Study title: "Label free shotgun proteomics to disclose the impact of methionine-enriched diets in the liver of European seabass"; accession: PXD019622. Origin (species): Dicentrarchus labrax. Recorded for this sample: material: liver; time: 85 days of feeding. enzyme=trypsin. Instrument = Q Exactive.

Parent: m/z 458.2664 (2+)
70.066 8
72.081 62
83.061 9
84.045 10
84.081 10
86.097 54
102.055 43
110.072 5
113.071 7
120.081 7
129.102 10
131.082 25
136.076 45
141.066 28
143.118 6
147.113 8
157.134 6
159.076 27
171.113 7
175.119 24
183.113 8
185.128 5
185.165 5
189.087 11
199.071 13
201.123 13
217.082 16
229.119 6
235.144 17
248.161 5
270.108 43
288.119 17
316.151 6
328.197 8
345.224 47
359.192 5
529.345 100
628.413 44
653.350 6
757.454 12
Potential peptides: {"ASEVAIGIR": 0.99}
Mods: none; Chemical formula: C39H70N12O13; Monoisotopic mass: 914.5185 Da; Error: -0.3 ppm; Matched intensity: 80%; Backbone bonds with an ion: 5 of 8; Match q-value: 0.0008; Order not shown by the fragments: A1-S2, A5-I6, G7-I8
Identified fragments: 175.119 [y1]; 345.224 [y3]; 529.345 [y5]; 628.413 [y6]; 757.454 [y7]; 159.076 [b2]; 288.119 [b3]; 328.197 [y3-NH3]; 141.066 [b2-H2O]; 270.108 [b3-H2O]; 131.082 [a2]; 143.118 [int. VA-CO]; 157.134 [int. AI-CO]; 171.113 [int. VA]; 185.128 [int. AI]; 189.087 [int. SE-CO]; 199.071 [int. SE-H2O]; 201.123 [int. EV-CO]; 217.082 [int. SE]; 229.119 [int. EV]; 316.151 [int. SEV]; 72.081 [Imm-V]; 84.045 [Imm-E-H2O]; 86.097 [Imm-L/I]; 102.055 [Imm-E]